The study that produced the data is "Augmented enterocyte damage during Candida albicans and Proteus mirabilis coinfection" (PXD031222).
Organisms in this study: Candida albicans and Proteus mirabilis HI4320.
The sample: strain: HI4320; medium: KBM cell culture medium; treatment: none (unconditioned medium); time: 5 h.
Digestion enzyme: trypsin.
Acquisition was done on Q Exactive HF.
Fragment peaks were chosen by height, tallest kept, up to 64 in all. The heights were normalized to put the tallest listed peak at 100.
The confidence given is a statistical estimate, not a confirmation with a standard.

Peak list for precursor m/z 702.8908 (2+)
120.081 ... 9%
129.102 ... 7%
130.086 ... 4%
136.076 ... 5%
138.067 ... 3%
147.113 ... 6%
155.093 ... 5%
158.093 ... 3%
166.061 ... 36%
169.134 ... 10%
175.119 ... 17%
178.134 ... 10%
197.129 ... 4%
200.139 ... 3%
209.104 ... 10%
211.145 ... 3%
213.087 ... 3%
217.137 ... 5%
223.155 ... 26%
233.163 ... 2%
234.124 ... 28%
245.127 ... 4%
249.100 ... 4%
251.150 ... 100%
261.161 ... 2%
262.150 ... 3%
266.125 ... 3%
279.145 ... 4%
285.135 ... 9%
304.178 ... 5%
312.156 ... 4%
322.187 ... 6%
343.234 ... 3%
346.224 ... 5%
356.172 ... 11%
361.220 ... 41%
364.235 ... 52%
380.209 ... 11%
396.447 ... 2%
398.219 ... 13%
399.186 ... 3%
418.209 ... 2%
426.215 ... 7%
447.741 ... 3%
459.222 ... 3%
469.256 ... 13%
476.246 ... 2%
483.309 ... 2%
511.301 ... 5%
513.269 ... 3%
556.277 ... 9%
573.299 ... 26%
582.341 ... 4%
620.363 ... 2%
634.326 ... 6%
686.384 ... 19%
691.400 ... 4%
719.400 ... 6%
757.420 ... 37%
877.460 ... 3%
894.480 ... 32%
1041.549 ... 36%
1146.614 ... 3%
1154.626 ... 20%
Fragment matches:
m/z 120.081: imm F
m/z 158.093: y(1)-NH3+
m/z 175.119: y(1)+
m/z 209.104: internal HA
m/z 211.145: internal IP
m/z 213.087: internal PD
m/z 223.155: a(2)+
m/z 233.163: internal LF-CO
m/z 245.127: y(2)-NH3+
m/z 251.150: b(2)+
m/z 261.161: internal LF
m/z 262.150: y(2)+
m/z 285.135: internal FH
m/z 312.156: internal PDV
m/z 322.187: internal HAI
m/z 346.224: b(3)-H2O+
m/z 356.172: internal FHA
m/z 361.220: y(3)+
m/z 364.235: b(3)+
m/z 398.219: internal HLF
m/z 399.186: internal PDVS
m/z 447.741: y(8)++
m/z 459.222: y(4)-NH3+
m/z 469.256: internal LFHA
m/z 476.246: y(4)+
m/z 483.309: a(4)+
m/z 511.301: b(4)+
m/z 556.277: y(5)-NH3+
m/z 573.299: y(5)+
m/z 686.384: y(6)+
m/z 691.400: a(6)+
m/z 719.400: b(6)+
m/z 757.420: y(7)+
m/z 877.460: y(8)-NH3+
m/z 894.480: y(8)+
m/z 1041.549: y(9)+
m/z 1154.626: y(10)+
Candidate peptides:
* IHLFHAIPDVSR, probability 99%
Mass error: -0.2 ppm | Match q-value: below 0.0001 | Protein match: Universal stress protein (uspG1, B4EX84) | Residues the ladder does not order: I1-H2